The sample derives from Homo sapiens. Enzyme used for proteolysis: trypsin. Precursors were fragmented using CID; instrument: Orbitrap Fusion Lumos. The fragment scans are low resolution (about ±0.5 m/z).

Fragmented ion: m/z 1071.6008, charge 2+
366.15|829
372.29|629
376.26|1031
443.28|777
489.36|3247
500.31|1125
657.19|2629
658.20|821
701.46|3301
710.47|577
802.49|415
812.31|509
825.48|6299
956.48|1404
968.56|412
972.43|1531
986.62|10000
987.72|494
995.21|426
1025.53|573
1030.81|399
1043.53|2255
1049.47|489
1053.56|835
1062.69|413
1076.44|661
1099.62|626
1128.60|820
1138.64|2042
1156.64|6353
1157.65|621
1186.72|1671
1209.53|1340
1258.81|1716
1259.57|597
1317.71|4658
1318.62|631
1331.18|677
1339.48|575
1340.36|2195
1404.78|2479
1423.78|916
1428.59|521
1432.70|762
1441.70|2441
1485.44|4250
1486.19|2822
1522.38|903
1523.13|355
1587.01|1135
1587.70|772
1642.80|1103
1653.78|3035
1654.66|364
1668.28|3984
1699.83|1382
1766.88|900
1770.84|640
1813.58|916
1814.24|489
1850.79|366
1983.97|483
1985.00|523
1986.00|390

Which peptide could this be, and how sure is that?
{"[+229.1629]-AAAGPLDMSLPSTPDIK[+229.1629]": "very strong"}

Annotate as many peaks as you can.
y7 = 986.62 | b10 = 1156.64 | b7 = 825.48 | y10 = 1317.71 | y4 = 701.46 | y2 = 489.36 | b15 = 1653.78 | b13 = 1441.70 | b9 = 1043.53 | b10-H2O = 1138.64 | y9 = 1186.72 | b8 = 956.48 | y14 = 1699.83 | b4 = 500.31 | y13 = 1642.80 | y1 = 376.26 | b13-H2O = 1423.78 | b16 = 1766.88 | a10 = 1128.60 | b3 = 443.28 | y11 = 1432.70 | y15 = 1770.84 | y10 isotope = 1318.62 | b2 = 372.29 | y8 = 1099.62 | b10 isotope = 1157.65 | b6 = 710.47 | b9-H2O = 1025.53 | y7 isotope = 987.72 | y5 = 802.49 | p-H2O^2+ = 1062.69 | y7-H2O = 968.56 | b15 isotope = 1654.66

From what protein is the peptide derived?
Cyclic AMP-dependent transcription factor ATF-7 (ATF7, P17544), residues 89 to 105.

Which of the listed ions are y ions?
y1, y2, y4, y5, y7, y8, y9, y10, y11, y13, y14 and y15.

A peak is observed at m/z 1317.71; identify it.
m/z 1317.71 represents y10, namely the last 10 residues (MSLPSTPDIK), charge 1+.